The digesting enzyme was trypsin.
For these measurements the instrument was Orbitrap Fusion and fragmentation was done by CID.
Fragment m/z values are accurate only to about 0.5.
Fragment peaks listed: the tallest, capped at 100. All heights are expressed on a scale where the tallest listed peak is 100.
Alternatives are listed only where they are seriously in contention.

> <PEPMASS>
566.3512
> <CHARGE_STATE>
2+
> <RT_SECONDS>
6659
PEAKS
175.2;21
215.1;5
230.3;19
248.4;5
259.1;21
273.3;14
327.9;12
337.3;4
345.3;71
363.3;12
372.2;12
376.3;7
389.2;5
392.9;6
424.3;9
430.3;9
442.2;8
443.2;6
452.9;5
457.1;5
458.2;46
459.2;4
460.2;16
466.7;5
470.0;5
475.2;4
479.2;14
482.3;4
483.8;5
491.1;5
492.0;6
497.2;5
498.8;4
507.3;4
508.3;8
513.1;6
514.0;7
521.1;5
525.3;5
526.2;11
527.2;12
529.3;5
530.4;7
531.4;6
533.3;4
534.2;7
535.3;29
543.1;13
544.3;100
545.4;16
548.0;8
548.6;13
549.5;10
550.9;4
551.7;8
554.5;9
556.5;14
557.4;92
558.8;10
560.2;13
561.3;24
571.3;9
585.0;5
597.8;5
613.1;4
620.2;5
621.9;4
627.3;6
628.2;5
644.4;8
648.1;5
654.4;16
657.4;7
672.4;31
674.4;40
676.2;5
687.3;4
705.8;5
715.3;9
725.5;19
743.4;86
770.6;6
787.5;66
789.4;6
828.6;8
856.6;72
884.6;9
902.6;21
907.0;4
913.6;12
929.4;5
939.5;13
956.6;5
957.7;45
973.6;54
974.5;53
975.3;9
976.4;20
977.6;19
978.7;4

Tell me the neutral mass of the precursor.
First m/z − 1.00728, then × 2: 1130.688 Da.

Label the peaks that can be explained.
175.2 = y1; 389.2 = y3; 460.2 = y4; 561.3 = y5; 674.4 = y6; 787.5 = y7; 345.3 = b1; 458.2 = b2; 571.3 = b3; 672.4 = b4; 743.4 = b5; 856.6 = b6; 957.7 = b7; 259.1 = y2-NH3; 372.2 = y3-NH3; 442.2 = y4-H2O; 657.4 = y6-NH3; 654.4 = b4-H2O; 725.5 = b5-H2O; 939.5 = b7-H2O; 430.3 = a2; 557.4 = prec-H2O 2+; 459.2 = b2 isotope

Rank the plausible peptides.
- [TMT6plex]-DILTALTR: 0.99

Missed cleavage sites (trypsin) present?
Missed cleavages: none.

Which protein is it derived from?
Magnesium and cobalt transport protein CorA (PAPYR_593, A0ABQ8UYZ5), residues 435 to 442.